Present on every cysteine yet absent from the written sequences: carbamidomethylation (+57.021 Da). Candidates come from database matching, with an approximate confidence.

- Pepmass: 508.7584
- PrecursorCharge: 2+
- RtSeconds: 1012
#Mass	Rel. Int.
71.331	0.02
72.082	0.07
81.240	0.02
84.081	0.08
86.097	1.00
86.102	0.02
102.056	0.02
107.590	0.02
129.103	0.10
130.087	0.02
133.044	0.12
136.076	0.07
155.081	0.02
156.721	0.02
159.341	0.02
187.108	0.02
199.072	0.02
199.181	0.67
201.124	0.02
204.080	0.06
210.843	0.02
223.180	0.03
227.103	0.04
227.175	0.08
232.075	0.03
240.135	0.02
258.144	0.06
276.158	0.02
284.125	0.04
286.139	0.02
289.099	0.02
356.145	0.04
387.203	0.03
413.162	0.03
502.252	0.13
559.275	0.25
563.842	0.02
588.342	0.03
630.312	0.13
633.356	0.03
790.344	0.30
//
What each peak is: y2 at 276.158; y4 at 502.252; y5 at 559.275; y6 at 630.312; y7 at 790.344; b2 at 227.175; b3 at 387.203; y1-H2O at 129.103; y1-NH3 at 130.087; y2-H2O at 258.144; a2 at 199.181; int(GP) at 155.081; int(CA-CO) at 204.080; int(PE) at 227.103; int(CA) at 232.075; int(GPE) at 284.125; int(CAG) at 289.099; int(PEE) at 356.145; K-NH3 immonium at 84.081; L/I immonium at 86.097; E immonium at 102.056; C(cam) immonium at 133.044
Sequence: LICAGPEEK
Chance of being right: 99%
Competing matches: none
Modified residues: only the fixed ones
Molecular formula: C43H73N11O15S
Calculated monoisotopic mass: 1015.5008 Da
Precursor error: +1.4 ppm
Share of listed intensity explained: 86%
Bond coverage: 5 of 8

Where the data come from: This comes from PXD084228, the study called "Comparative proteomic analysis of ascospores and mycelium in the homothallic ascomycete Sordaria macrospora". The sample comes from Sordaria macrospora. Recorded for this sample: genotype: wild type; medium: SWG medium. Proteins were cut into peptides with trypsin. For these measurements the instrument was Q Exactive HF and fragmentation was done by HCD.